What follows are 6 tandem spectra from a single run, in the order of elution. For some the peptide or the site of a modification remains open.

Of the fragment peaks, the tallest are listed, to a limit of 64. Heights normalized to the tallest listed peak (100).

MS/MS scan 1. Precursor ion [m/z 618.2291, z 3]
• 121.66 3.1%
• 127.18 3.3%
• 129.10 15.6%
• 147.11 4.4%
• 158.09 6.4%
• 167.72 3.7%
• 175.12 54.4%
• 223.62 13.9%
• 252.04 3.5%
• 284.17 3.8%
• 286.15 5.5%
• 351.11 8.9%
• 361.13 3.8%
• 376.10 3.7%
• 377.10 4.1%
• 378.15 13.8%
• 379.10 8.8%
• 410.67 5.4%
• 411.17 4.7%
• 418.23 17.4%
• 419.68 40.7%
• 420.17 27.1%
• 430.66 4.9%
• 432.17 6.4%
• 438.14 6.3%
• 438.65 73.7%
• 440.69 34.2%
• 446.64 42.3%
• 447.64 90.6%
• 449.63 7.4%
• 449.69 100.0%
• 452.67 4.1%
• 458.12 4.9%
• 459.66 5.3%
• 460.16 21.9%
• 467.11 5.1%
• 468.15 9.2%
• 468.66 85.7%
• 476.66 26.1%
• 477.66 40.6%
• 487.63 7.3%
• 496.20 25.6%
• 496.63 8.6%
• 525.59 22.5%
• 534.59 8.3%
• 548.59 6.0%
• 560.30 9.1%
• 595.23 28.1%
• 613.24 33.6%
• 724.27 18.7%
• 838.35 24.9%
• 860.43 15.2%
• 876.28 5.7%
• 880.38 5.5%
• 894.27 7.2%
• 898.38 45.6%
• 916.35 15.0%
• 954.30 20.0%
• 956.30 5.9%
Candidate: unknown
Neutral mass: 1851.665 Da

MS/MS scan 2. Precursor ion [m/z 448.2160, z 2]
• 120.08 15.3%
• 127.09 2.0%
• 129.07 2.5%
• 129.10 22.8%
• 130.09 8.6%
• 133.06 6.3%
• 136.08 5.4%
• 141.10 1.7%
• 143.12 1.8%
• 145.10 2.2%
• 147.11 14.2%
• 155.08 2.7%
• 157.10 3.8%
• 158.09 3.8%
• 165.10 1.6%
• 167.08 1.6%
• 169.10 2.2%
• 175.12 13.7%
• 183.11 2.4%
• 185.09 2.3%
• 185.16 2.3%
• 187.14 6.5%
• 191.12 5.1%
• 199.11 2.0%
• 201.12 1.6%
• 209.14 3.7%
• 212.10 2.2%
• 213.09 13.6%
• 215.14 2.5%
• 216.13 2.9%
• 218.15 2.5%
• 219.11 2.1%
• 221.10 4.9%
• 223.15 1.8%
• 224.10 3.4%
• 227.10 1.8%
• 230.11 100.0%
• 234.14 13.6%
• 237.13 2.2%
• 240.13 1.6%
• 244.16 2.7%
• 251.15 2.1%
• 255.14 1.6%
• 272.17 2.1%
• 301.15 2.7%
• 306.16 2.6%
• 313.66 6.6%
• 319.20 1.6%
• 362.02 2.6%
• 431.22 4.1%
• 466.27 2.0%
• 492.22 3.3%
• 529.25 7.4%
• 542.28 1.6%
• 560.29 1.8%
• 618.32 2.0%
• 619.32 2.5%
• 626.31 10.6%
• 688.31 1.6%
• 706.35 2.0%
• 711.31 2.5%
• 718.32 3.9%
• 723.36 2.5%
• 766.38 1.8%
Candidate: no peptide assigned
Neutral mass: 894.417 Da

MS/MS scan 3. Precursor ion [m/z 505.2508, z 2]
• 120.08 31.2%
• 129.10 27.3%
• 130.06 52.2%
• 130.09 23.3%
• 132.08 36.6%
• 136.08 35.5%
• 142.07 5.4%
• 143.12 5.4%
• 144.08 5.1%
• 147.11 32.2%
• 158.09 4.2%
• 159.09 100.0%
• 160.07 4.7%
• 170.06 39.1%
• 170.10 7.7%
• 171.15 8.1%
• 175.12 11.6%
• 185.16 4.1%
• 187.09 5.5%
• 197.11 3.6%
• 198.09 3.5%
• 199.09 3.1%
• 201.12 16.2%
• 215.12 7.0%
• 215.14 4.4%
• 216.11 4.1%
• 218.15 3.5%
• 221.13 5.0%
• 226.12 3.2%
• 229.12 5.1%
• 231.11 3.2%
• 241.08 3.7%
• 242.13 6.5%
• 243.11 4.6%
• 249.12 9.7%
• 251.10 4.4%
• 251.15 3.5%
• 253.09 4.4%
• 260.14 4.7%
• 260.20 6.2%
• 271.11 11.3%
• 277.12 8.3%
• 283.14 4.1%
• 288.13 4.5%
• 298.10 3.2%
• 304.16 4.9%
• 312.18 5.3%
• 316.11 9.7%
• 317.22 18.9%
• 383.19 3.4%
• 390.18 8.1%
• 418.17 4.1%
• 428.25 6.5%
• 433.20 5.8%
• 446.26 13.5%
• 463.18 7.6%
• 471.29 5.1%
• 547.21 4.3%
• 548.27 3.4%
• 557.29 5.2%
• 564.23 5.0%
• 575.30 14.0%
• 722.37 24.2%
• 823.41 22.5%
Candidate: WTFEEGIK (prob. 0.99)
Bonds covered: 7 of 7
Protein's organism: Mus musculus
Neutral mass: 1008.487 Da
Peak annotations: 120.08 [immonium F]; 129.10 [y1-H2O]; 130.09 [y1-NH3]; 147.11 [y1]; 159.09 [immonium W]; 221.13 [internal TF-CO]; 231.11 [internal TF-H2O]; 249.12 [internal TF]; 260.14 [a2]; 260.20 [y2]; 277.12 [internal FE]; 288.13 [b2]; 298.10 [internal EEG-H2O]; 316.11 [internal EEG]; 317.22 [y3]; 428.25 [y4-H2O]; 446.26 [y4]; 463.18 [internal FEEG]; 557.29 [y5-H2O]; 575.30 [y5]; 722.37 [y6]; 823.41 [y7]

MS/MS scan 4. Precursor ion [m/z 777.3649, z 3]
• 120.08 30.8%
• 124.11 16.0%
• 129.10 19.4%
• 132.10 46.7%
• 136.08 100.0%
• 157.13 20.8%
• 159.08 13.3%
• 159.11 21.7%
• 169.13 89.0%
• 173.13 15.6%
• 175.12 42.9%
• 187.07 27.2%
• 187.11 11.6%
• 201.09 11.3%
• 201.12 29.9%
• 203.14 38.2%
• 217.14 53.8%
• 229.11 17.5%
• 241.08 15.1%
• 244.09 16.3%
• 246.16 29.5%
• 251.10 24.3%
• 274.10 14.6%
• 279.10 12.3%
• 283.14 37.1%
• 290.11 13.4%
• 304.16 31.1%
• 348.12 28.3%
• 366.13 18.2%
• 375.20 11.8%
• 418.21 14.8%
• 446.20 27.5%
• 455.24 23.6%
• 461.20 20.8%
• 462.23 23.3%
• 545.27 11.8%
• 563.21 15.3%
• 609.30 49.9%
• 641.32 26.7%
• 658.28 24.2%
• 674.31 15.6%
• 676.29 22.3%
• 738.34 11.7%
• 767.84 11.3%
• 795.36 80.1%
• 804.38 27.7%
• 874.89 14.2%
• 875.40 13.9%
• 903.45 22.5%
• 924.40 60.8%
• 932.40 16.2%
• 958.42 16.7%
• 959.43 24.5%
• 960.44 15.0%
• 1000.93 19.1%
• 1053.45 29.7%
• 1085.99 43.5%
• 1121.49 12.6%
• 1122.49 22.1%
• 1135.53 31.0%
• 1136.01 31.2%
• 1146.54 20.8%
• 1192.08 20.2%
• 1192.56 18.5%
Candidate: no reliable match
Neutral mass: 2329.073 Da
Some peaks fit a peptide that may have been co-isolated: AFVHWYVGEGMEEGEFSEAR/3 at m/z 777.34, with 175.12 [y1]; 246.16 [y2]; 375.20 [y3]; 455.24 [b4]; 462.23 [y4]; 609.30 [y5]; 641.32 [b5]; 738.34 [y6]; 795.36 [y7]; 804.38 [b6]; 903.45 [b7]; 1053.45 [y9]; 1146.54 [b10]

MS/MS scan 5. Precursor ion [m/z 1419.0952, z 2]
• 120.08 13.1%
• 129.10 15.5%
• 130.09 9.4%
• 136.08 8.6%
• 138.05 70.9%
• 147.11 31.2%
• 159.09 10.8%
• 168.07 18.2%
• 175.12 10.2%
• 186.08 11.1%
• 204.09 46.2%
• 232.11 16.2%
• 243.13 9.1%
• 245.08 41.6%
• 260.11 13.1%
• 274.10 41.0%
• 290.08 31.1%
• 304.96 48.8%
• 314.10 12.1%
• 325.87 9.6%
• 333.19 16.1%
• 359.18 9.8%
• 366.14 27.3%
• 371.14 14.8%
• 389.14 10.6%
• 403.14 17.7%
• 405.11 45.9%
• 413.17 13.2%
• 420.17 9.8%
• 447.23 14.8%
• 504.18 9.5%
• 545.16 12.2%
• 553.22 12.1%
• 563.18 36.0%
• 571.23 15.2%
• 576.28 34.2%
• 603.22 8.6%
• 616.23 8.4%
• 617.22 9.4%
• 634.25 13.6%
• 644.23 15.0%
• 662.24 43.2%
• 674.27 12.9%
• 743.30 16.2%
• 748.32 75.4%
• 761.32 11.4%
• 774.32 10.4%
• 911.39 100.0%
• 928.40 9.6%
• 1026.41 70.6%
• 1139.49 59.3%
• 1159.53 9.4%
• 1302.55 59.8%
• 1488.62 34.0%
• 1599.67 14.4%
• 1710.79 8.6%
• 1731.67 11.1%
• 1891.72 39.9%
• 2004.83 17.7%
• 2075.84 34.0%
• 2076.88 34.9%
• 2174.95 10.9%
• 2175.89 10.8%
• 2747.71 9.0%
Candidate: no peptide assigned
Neutral mass: 2836.176 Da

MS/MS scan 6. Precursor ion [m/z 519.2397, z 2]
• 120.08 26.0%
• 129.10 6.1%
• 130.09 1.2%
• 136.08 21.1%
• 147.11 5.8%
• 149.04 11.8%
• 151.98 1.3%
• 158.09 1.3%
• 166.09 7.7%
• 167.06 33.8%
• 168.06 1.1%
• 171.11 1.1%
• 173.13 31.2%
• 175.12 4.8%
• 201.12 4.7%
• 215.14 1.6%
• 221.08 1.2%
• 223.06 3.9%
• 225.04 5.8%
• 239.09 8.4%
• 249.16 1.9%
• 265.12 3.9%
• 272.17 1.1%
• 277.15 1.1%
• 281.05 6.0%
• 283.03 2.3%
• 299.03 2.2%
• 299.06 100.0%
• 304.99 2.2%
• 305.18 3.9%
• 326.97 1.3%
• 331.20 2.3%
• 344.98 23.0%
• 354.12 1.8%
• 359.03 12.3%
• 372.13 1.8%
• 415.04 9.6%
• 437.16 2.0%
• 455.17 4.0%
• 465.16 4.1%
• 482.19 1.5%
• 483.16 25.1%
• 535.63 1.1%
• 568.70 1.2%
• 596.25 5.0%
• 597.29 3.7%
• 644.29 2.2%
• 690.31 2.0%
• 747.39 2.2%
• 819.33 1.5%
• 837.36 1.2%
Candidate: no reliable match
Neutral mass: 1036.465 Da

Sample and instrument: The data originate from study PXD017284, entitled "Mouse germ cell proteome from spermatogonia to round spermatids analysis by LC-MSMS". Sample: Mus musculus. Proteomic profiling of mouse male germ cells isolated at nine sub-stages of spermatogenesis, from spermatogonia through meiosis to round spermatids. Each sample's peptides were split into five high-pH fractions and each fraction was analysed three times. Sample conditions: material: male germ cells; fraction: fraction 1. Proteins were cut into peptides with trypsin. MS/MS on Q Exactive HF, fragmentation by HCD.